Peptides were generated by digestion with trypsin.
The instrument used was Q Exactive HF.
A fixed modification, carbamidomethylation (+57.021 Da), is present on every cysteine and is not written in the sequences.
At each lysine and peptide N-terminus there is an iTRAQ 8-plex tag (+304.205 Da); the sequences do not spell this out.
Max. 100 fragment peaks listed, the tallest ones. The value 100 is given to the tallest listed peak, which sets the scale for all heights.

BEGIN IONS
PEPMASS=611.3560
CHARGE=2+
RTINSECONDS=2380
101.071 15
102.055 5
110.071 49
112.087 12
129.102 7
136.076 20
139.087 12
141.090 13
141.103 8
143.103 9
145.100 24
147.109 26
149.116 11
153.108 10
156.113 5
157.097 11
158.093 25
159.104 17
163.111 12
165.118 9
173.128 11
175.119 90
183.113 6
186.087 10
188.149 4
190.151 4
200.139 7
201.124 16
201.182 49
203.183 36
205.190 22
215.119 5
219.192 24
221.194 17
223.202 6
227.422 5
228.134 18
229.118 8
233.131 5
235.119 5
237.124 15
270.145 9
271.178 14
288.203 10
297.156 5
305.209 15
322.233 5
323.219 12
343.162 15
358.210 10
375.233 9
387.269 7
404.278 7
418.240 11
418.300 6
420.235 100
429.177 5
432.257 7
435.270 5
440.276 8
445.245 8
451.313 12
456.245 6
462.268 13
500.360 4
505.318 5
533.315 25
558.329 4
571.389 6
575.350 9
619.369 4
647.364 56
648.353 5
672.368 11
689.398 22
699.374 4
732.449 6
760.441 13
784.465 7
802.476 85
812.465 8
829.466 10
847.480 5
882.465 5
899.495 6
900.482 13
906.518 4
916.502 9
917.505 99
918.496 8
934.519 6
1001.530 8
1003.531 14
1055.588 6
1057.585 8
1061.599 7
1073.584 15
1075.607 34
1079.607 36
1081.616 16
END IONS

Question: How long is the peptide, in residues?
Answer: Length: 8 residues.

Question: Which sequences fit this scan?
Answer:
#1 DINLSSLR - 0.99

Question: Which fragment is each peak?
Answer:
Imm-R-NH3: 112.087
y1-NH3: 158.093
int LS-CO: 173.128
y1: 175.119
int LS-H2O: 183.113
int IN-CO: 200.139
int LS: 201.124
int IN: 228.134
y2-NH3: 271.178
y2: 288.203
tag ion: 305.209
y3-NH3: 358.210
y3: 375.233
b1: 420.235
y4-NH3: 445.245
y4: 462.268
b2: 533.315
y5-NH3: 558.329
y5: 575.350
a3: 619.369
b3: 647.364
y6-NH3: 672.368
y6: 689.398
a4: 732.449
b4: 760.441
y7-H2O: 784.465
y7: 802.476
b5-H2O: 829.466
b5: 847.480
a6: 906.518
b6-H2O: 916.502
b6: 934.519

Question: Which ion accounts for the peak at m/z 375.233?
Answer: What appears at m/z 375.233 is y3, namely the last 3 residues (SLR), charge 1+.

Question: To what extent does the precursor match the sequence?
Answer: Compared with the calculated m/z (611.3589), the error amounts to -4.7 ppm.